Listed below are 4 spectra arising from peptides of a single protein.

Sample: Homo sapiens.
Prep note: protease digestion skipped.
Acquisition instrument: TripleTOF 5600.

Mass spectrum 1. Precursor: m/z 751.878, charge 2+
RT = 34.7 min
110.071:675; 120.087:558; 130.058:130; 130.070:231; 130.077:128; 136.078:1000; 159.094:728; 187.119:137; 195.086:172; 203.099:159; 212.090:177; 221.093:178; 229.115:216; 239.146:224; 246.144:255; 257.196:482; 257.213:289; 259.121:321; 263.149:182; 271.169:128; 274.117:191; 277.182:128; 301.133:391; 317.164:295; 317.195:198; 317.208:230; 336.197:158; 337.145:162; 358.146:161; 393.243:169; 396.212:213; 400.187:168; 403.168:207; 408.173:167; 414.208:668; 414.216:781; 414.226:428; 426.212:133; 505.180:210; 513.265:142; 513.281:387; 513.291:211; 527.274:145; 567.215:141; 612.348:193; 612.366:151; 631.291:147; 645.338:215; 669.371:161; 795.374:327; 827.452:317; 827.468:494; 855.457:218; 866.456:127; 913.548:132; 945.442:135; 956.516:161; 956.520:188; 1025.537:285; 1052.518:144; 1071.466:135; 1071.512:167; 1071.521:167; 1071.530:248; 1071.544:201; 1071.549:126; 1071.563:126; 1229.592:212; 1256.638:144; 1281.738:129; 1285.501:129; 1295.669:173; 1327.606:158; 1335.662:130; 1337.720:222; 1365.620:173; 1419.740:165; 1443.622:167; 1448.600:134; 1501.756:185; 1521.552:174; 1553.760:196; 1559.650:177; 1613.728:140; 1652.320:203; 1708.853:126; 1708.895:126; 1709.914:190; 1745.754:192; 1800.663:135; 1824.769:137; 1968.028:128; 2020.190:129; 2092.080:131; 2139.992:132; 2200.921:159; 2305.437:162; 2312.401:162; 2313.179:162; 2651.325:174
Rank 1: LYHVVGWTDWNL, probability 0.99
Peaks accounted for: 110.071 immonium H; 136.078 immonium Y; 159.094 immonium W; 229.115 y2-NH3; 246.144 y2; 396.212 b3-H2O; 403.168 int. WTD; 414.216 b3; 513.281 b4; 527.274 b9-H2O²⁺; 612.348 b5; 631.291 y5-NH3; 669.371 b6; 827.452 a7; 855.457 b7; 956.516 b8; 1071.530 b9

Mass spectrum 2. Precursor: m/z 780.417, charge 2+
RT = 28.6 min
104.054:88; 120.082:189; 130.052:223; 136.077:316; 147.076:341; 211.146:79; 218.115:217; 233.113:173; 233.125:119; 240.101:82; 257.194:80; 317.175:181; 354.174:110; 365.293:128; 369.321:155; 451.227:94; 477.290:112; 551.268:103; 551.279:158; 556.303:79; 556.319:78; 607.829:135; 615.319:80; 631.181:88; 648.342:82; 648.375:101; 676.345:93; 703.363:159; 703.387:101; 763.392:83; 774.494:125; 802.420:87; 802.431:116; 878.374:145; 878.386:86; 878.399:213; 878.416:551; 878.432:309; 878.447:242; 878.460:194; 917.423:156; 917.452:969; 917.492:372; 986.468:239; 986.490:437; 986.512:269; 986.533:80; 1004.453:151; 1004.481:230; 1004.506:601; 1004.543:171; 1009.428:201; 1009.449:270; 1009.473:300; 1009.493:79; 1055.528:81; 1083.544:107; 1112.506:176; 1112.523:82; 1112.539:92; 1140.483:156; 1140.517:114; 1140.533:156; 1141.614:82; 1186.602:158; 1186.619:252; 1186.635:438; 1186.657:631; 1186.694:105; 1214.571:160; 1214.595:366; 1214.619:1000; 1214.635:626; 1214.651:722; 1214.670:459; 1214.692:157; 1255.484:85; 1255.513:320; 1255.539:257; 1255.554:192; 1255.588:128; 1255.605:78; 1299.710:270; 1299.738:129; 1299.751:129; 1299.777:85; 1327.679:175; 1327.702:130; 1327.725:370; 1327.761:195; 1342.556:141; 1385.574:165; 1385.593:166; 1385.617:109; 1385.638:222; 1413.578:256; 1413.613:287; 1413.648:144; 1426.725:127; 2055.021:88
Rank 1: WVRNFVDSPIIVD, probability 0.99
Peaks accounted for: 120.082 immonium F; 233.113 y2; 551.279 b9²⁺; 556.303 b4; 556.319 y5; 607.829 b10²⁺; 703.363 b5; 802.431 b6; 917.452 b7; 986.490 b8-H2O; 986.512 y9-H2O; 1004.506 b8; 1004.543 y9; 1083.544 b9-H2O; 1186.635 a10; 1214.635 b10; 1299.738 a11; 1327.725 b11

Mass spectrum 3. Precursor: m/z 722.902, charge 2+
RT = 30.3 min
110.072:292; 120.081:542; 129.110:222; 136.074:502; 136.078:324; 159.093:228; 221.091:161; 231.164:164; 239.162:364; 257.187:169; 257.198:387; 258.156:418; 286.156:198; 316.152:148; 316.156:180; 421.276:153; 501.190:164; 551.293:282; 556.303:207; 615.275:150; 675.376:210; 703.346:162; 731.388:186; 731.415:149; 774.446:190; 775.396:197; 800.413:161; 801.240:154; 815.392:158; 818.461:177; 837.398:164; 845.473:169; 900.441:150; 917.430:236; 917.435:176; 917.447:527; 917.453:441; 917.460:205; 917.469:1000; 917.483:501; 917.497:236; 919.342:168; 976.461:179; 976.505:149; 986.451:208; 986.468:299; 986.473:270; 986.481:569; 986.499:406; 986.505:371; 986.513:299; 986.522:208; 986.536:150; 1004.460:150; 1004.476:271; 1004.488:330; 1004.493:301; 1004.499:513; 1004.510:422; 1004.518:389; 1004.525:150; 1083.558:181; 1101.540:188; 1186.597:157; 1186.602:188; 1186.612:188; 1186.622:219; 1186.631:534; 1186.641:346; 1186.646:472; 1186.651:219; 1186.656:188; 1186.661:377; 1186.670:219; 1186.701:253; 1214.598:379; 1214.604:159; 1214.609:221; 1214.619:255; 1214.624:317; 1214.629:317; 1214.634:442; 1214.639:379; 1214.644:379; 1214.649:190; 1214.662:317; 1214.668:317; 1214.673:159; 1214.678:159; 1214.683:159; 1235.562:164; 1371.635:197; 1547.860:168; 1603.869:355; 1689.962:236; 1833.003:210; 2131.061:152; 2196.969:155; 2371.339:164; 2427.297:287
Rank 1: WVRNFVDSPIIV, probability 0.99
Peaks accounted for: 120.081 immonium F; 129.110 immonium R; 159.093 immonium W; 231.164 y2; 258.156 a2; 286.156 b2; 551.293 b9²⁺; 556.303 b4; 675.376 a5; 703.346 b5; 900.441 b7-NH3; 917.460 b7; 976.505 a8; 986.481 b8-H2O; 986.522 y9-NH3; 1004.493 b8; 1083.558 b9-H2O; 1101.540 b9; 1186.631 a10; 1214.634 b10

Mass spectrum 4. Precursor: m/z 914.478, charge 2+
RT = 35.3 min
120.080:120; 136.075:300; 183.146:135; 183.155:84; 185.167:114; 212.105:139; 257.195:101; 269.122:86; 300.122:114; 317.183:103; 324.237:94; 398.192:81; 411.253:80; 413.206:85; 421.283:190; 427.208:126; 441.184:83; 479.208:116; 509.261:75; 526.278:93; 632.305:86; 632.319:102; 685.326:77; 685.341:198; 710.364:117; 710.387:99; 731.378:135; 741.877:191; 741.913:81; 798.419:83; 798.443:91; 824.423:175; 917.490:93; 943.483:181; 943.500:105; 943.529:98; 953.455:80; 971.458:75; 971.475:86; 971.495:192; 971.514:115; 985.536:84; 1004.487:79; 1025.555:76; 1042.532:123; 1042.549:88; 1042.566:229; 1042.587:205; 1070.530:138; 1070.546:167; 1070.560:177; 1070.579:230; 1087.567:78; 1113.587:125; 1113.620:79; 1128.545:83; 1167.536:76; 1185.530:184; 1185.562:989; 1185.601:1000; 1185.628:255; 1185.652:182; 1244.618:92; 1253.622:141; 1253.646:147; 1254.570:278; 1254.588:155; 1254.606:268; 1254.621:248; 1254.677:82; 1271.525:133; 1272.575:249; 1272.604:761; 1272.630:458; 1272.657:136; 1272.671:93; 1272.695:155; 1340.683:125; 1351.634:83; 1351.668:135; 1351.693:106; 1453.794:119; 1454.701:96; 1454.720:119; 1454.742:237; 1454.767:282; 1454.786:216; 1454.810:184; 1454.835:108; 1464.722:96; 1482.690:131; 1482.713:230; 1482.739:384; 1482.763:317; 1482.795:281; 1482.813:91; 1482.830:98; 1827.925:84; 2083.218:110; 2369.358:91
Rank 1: GPNWVRNFVDSPIIVD, probability 0.99
Peaks accounted for: 120.080 immonium F; 269.122 b3; 300.122 int. DSP; 411.253 int. SPII; 413.206 int. DSPI; 685.341 b12²⁺; 710.364 b6; 741.877 b13²⁺; 798.419 b14²⁺; 824.423 b7; 943.483 a8; 953.455 b8-H2O; 971.475 b8; 1042.549 a9; 1070.546 b9; 1167.536 b10-H2O; 1185.562 b10; 1244.618 a11; 1254.606 b11-H2O; 1272.604 b11; 1351.668 b12-H2O; 1454.742 a13; 1464.722 b13-H2O; 1482.739 b13; 1827.925 precursor

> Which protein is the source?
Lysosomal acid glucosylceramidase (GBA1, P04062).

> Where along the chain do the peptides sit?
LYHVVGWTDWNL (411-422), GPNWVRNFVDSPIIVD (429-444), WVRNFVDSPIIV (432-443), WVRNFVDSPIIVD (432-444).

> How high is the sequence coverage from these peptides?
In residues: 28 of 536, or 5%.